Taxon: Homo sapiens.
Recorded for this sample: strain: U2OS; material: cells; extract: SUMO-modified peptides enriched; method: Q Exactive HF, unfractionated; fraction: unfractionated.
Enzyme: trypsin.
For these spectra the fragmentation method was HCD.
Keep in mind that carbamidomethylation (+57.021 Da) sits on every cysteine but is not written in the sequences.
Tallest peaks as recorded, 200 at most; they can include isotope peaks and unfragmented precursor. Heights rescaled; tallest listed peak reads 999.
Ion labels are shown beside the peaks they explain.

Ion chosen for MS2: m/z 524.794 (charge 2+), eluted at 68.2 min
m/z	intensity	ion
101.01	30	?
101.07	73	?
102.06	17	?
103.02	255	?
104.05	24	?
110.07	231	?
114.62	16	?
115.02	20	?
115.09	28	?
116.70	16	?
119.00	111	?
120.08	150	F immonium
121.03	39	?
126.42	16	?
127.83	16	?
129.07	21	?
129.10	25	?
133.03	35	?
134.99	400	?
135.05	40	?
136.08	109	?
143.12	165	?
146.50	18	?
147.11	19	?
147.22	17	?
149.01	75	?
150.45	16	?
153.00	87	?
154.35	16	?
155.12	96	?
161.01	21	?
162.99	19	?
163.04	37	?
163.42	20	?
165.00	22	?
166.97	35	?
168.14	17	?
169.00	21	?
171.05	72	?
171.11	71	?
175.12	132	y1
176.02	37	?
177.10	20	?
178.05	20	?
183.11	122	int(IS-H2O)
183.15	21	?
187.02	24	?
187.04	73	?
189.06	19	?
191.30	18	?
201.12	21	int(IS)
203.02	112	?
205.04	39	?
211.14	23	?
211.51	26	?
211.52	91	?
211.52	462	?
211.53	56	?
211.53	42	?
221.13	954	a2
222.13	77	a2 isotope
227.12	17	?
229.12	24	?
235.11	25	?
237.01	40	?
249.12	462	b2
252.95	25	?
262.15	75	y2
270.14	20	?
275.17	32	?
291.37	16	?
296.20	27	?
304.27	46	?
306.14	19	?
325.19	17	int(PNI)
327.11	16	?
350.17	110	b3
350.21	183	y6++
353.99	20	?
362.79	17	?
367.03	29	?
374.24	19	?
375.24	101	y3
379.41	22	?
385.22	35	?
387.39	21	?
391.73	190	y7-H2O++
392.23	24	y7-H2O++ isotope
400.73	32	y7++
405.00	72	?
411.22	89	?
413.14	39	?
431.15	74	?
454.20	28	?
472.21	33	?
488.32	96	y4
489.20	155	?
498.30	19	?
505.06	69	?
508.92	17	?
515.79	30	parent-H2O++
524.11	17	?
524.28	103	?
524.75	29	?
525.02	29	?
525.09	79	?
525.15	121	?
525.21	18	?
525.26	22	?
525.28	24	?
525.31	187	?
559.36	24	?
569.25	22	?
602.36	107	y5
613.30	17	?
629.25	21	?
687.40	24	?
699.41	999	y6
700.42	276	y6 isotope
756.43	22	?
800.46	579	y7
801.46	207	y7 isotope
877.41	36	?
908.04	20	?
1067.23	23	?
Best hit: TFTPNIISR 99%
Formula: C47H77N13O14; Monoisotopic mass: 1047.5713 Da; Explained intensity: 48%; Organism: Homo sapiens; Observed mass: 1047.573 Da; Order not shown by the fragments: T1-F2